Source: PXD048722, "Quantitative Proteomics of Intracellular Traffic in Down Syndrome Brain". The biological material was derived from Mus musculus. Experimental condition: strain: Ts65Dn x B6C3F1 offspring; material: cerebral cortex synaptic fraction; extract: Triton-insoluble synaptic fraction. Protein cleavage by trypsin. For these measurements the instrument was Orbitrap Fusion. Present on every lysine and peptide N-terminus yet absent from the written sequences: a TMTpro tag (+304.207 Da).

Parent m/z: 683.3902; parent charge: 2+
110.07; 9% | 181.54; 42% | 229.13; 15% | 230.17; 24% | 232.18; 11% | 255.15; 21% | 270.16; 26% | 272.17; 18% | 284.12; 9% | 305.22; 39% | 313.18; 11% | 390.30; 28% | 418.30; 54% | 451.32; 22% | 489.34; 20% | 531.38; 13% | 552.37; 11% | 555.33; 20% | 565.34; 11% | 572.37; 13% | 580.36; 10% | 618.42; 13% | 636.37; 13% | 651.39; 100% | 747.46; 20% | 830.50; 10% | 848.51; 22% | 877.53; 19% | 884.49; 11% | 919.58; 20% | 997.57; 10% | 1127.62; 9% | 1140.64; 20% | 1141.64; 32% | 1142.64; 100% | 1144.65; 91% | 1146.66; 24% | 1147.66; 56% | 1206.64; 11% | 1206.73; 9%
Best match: LLSETVM(+15.99)PR
Assignment confidence: 0.99
PTMs: oxidation on M7 | Elemental formula: C53[13C]7H105N13[15N]2O18S | Calculated mass: 1364.7658 Da | Intensity explained: 36% | Protein: Catenin alpha-2 (Ctnna2, Q61301) | Species: Mus musculus | Neutral mass: 1364.766 Da | Residues the ladder does not order: V6-M7, P8-R9
Annotated peaks:
272.17: y(2)
418.30: b(1)
531.38: b(2)
618.42: b(3)
747.46: b(4)
848.51: b(5)
255.15: y(2)-NH3
555.33: y(5)-CH4SO
884.49: y(8)-CH4SO
830.50: b(5)-H2O
390.30: a(1)
651.39: precursor-CH4SO++
305.22: cleaved tag